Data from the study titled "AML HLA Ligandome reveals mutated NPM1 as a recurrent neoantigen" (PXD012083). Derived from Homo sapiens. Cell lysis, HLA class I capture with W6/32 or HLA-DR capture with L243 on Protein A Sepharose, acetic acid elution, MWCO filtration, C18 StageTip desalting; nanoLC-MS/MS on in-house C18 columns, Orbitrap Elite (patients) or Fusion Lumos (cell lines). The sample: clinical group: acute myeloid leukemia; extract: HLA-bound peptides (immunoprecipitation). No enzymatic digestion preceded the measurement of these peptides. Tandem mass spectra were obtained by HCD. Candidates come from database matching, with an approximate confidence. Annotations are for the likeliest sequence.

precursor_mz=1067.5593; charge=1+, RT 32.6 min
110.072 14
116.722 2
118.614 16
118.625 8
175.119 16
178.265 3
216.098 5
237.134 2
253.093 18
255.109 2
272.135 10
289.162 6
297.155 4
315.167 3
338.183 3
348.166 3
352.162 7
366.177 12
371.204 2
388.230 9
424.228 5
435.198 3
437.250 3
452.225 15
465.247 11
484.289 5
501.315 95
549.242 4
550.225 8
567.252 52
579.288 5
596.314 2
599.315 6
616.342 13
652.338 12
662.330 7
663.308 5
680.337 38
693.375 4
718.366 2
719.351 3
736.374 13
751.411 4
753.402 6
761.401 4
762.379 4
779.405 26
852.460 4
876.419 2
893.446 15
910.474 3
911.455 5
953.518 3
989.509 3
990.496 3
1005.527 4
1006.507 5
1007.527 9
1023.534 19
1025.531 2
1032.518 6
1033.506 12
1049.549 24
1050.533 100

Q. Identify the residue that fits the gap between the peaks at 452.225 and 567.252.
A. That is a gap of 115.027, so it matches aspartate (D) (residue mass 115.027).

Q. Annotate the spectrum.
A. {"110.072": "H immonium", "175.119": "y1", "216.098": "b2", "237.134": "int(VH)", "253.093": "int(HD)", "289.162": "y2", "315.167": "b3", "338.183": "int(TVH)", "352.162": "int(VHD)", "366.177": "int(HDI)", "388.230": "y3", "424.228": "a4", "435.198": "b4-NH3", "452.225": "b4", "465.247": "int(VHDI)", "484.289": "y4-NH3", "501.315": "y4", "549.242": "b5-H2O", "550.225": "b5-NH3", "567.252": "b5", "599.315": "y5-NH3", "616.342": "y5", "652.338": "a6", "662.330": "b6-H2O", "663.308": "b6-NH3", "680.337": "b6", "736.374": "y6-NH3", "751.411": "a7", "753.402": "y6", "761.401": "b7-H2O", "762.379": "b7-NH3", "779.405": "b7", "876.419": "b8-NH3", "893.446": "b8", "953.518": "y8", "1049.549": "parent-H2O", "1050.533": "parent-NH3"}

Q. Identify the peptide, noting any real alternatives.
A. NTVHDIVNR, 99%

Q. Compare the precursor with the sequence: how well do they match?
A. Since the calculated m/z is 1067.5592, the error works out to +0.1 ppm.

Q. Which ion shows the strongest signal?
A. Identity of m/z 1050.533: parent-NH3 - the whole peptide after loss of ammonia.